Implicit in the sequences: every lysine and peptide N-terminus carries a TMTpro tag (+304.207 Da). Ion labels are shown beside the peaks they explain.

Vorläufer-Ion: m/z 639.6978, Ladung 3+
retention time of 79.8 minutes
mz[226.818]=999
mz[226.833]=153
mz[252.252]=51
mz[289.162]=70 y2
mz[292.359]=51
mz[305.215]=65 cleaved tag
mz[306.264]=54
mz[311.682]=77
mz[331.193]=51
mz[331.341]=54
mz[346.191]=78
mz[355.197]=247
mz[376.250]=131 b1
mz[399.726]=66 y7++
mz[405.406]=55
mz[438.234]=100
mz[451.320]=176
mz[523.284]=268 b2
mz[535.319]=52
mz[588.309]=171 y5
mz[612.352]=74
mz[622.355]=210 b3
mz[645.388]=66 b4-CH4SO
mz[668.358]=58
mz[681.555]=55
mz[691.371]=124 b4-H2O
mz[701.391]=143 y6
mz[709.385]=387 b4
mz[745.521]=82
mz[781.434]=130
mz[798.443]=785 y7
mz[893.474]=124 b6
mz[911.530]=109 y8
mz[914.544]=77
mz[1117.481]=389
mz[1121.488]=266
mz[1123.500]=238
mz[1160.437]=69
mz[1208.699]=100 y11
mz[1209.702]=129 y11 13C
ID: AM[+15.9949]VSPSLLPLGIENR
Conf.: high
Molecular formula: C78[13C]7H146N20[15N]2O25S; Calculated mass: 1916.0726 Da; Precursor error: -0.5 ppm; Share of listed intensity explained: 45%; Backbone bonds with an ion: 10 of 14; Neutral mass: 1916.072 Da; Order taken from the database: P5-S6, G11-E13, N14-R15

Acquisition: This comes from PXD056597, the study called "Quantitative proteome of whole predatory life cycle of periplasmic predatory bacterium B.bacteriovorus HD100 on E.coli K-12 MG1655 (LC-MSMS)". Origin (species): Bdellovibrio bacteriovorus HD100. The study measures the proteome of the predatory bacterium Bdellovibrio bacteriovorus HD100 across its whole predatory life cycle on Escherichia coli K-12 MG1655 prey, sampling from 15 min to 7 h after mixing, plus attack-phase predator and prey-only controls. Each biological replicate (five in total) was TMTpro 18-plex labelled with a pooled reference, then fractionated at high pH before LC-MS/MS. Experimental condition: strain: HD100 and K-12 MG1655; material: cell pellet; genotype: wild type; medium: Ca/HEPES buffer. Cleaved with trypsin. The spectra were recorded on Orbitrap Fusion Lumos.